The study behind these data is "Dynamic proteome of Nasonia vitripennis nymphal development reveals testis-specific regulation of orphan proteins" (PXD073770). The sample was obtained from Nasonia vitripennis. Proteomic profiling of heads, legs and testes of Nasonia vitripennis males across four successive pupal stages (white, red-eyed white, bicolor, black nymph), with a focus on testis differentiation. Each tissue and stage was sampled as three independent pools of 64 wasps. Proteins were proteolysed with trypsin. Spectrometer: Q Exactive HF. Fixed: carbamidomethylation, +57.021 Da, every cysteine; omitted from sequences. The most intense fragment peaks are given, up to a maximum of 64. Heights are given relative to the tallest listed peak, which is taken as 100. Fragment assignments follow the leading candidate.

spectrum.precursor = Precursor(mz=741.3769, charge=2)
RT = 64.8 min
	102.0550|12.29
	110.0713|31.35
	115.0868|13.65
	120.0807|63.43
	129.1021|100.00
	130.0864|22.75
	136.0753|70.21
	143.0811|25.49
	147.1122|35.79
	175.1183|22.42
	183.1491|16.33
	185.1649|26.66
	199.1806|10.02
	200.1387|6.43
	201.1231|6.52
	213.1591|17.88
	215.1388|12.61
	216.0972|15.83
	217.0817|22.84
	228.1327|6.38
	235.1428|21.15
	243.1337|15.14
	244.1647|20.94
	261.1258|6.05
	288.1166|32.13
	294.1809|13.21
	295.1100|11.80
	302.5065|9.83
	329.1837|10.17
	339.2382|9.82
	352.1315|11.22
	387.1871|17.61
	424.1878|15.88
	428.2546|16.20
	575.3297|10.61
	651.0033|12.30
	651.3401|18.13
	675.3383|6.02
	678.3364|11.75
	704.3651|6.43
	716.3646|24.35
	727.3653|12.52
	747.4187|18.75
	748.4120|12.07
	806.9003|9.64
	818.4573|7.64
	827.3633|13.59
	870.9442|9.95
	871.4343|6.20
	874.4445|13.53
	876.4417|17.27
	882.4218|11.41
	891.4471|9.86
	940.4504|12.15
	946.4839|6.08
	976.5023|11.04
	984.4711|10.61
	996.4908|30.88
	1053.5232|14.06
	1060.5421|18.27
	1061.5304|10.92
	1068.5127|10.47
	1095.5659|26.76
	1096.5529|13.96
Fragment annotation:
120.08	Imm-F
288.12	b3
996.49	y8
1095.57	y9
217.08	b2
175.12	y1
387.19	b4
891.45	y7-H2O
Candidate peptides:
1. TDAVVSNQMLTFR, 0.90
Elemental formula: C63H104N18O21S
Monoisotopic mass: 1480.7344 Da
Intensity explained: 20%
Bond coverage: 5 of 12
Source protein: Phospholipase A-2-activating protein (100122476, A0A7M7G7F3)
Protein positions: 610-622
Organism: Nasonia vitripennis
Residues the ladder does not order: T1-D2, S6-F12